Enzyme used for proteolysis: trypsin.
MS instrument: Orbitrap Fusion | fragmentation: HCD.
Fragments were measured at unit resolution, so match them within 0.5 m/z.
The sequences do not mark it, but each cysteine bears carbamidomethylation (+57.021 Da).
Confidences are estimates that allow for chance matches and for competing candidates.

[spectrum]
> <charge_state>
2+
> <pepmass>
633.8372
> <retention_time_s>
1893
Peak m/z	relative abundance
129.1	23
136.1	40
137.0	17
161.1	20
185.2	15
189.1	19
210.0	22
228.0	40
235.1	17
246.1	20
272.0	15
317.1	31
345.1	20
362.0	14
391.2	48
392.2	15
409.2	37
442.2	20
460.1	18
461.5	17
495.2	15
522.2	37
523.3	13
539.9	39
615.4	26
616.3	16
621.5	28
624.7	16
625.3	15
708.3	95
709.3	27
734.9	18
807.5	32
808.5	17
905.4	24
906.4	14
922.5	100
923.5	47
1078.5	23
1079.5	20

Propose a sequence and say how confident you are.
STGVDVSVISHR[+10.0083]
Match probability: 0.99
Alternatives: none close

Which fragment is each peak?
185.2	y1
409.2	y3
522.2	y4
621.5	y5
708.3	y6
807.5	y7
922.5	y8
1078.5	y10
539.9	y10++
189.1	b2
246.1	b3
345.1	b4
460.1	b5
391.2	y3-H2O
905.4	y8-NH3
228.0	b3-H2O
442.2	b5-H2O
161.1	a2
317.1	a4
624.7	p-H2O++
523.3	y4 M+1
709.3	y6 M+1
808.5	y7 M+1
906.4	y8-NH3 M+1
923.5	y8 M+1
1079.5	y10 M+1

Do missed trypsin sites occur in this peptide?
None.

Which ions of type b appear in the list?
b2, b3, b4 and b5.